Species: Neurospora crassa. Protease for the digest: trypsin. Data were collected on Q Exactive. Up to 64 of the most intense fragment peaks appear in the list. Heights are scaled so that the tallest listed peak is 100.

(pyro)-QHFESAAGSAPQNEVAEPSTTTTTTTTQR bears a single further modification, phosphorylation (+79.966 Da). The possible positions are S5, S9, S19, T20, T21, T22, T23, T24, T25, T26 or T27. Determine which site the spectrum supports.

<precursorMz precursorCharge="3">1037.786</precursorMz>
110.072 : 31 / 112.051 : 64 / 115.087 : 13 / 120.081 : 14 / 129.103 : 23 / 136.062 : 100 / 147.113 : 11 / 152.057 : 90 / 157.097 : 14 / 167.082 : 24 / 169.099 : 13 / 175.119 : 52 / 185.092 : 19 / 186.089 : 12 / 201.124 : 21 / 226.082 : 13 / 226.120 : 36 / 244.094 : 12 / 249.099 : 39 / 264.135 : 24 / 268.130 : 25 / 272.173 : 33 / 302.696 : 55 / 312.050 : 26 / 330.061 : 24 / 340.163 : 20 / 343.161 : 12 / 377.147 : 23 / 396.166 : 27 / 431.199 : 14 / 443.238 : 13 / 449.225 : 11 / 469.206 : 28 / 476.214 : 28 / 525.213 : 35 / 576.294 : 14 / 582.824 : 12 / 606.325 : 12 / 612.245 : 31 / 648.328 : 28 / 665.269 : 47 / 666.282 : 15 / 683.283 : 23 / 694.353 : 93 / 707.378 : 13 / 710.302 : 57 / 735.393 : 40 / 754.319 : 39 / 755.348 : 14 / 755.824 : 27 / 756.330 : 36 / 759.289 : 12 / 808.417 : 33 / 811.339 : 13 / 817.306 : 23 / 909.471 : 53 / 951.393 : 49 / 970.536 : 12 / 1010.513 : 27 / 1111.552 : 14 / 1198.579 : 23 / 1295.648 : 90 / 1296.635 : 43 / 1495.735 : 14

The site of modification is S9; the peptide is (pyro)-QHFESAAGS(ph)APQNEVAEPSTTTTTTTTQR. Fits S9, not S5: b(5) at 612.245, b(6) at 683.283 and b(7) at 754.319. y(12)²⁺ at 648.328, y(11) at 1198.579 and y(12) at 1295.648 can be matched with the modification on S9, but not with it on S19. S9 fits y(12)²⁺ at 648.328, y(11) at 1198.579 and y(12) at 1295.648; the alternative, T20, fails to.

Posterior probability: 99%
Explained peaks:
  175.12 y(1) +R
  606.33 y(5)
  707.38 y(6) +T
  808.42 y(7) +T
  909.47 y(8) +T
  1010.51 y(9) +T
  1111.55 y(10) +T
  1198.58 y(11) +S
  1295.65 y(12) +P
  648.33 y(12)²⁺
  1495.74 y(14) +AE
  249.10 b(2) +(pyro)-QH
  396.17 b(3) +F
  525.21 b(4) +E
  612.25 b(5) +S
  683.28 b(6) +A
  754.32 b(7) +A
  811.34 b(8) +G
  759.29 b(14)²⁺
  665.27 b(6)-H2O
  951.39 b(10)-H3PO4
  710.30 b(14)-H3PO4²⁺
  157.10 int. PS-CO
  167.08 int. PS-H2O
  169.10 int. AP
  185.09 int. PS
  226.08 int. NE-H2O
  226.12 int. PQ
  244.09 int. NE
  340.16 int. PQN
  343.16 int. NEV
  469.21 int. PQNE
  110.07 immonium H
  120.08 immonium F